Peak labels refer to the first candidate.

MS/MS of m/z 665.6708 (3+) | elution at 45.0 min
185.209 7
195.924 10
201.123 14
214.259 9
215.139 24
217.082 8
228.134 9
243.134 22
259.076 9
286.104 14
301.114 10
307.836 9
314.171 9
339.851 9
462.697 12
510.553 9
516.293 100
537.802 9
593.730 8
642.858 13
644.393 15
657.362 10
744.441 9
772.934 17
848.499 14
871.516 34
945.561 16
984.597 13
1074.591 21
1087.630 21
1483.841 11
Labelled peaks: y4 516.293 | y5 644.393 | y7 871.516 | y8 984.597 | y11^2 642.858 | y13^2 772.934 | b3-H2O 286.104 | int EI-CO 215.139 | int IN 228.134 | int EI 243.134 | int GNE 301.114
Best candidate: DSTM[+15.9949]FLGNEINLKPPFR
P(correct): 0.90
Close rivals: none found
Mass error: -1.3 ppm
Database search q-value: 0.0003
Protein match: Lysine--tRNA ligase (lysS, Q8KCM7)
Residues: 318-334
Residues the ladder does not order: D1-M4, F5-L6, G7-E9, N11-L12, P14-R17

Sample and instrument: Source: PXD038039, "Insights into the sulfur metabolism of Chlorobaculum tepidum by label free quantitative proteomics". Taxonomy: Chlorobaculum tepidum TLS. Cleaved with trypsin. Fragmentation technique: HCD.